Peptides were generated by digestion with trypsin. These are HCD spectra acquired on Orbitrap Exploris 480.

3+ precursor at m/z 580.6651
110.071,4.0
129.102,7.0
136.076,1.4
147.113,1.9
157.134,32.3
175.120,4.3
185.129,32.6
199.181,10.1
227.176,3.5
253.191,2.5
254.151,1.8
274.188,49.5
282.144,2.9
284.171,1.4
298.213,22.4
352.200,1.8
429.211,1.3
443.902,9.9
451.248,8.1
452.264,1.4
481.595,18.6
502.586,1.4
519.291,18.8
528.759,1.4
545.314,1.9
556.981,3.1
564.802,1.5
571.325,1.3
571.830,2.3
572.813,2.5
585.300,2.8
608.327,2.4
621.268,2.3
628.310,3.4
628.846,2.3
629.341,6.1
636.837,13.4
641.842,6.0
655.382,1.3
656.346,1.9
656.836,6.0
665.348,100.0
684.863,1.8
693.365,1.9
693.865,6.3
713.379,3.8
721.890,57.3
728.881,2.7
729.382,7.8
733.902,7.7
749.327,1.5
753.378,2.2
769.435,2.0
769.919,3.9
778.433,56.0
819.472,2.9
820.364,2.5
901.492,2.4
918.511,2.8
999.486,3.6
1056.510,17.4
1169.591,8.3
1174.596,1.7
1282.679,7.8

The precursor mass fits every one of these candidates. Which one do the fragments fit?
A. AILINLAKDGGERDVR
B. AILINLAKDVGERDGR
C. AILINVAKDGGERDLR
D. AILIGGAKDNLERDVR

Which one? D, AILIGGAKDNLERDVR. A count of matched b and y ions gives 10 for A, 7 for B, 7 for C and 14 for D.

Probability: 99%
Peak annotations: y1 (175.120); y2 (274.188); y4 (545.314); y7 (901.492); y7^2 (451.248); y9^2 (572.813); y10^2 (608.327); y11^2 (636.837); y12^2 (665.348); y13^2 (721.890); y13^3 (481.595); y14^2 (778.433); y14^3 (519.291); y15^3 (556.981); b2 (185.129); b3 (298.213); b14^2 (733.902); y5-H2O (656.346); y6-H2O (769.435); y8-NH3 (999.486); y12-NH3^2 (656.836); y13-NH3^2 (713.379); y14-NH3^2 (769.919); a2 (157.134); int IL-CO (199.181); int IL (227.176); int AKDN (429.211)